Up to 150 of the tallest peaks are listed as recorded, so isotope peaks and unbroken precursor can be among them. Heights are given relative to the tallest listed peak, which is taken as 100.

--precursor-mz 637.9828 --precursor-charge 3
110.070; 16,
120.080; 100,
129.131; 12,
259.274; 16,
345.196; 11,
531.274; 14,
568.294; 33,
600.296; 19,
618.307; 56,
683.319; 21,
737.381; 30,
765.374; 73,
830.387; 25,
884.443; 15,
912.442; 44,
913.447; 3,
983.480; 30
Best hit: [TMT6plex]-DWSFFAVFDGHAGAR
Estimated confidence: very high
Modifications: a TMT 6/10/11-plex tag on the N-terminus | Formula: C87[13C]4H123N22[15N]O23 | Calculated mass: 1910.9267 Da | Mass error: -0.1 ppm | Protein match: Protein phosphatase 1B (MGAL_10B087211, A0A8B6FGQ8) | Order taken from the database: G10-R15
Ion assignments:
* 120.080 = F immonium
* 765.374 = b4
* 618.307 = b3
* 912.442 = b5
* 568.294 = y6
* 983.480 = b6
* 737.381 = a4
* 830.387 = y8
* 683.319 = y7
* 600.296 = b3-H2O
* 110.070 = H immonium
* 884.443 = a5
* 531.274 = b2
* 129.131 = tag reporter
* 345.196 = b1
* 913.447 = b5 M+1

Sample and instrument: Origin (species): Mytilus galloprovincialis. Experimental condition: run type: fraction series; material: gills; mixed conditions: control, solvent control (acetone) and TDCPP 10 µg/L at 7 and 28 days; extract: high pH reversed-phase peptide fraction; fraction: fraction 7. Proteins were digested with trypsin. Instrument for these spectra: LTQ Orbitrap Elite.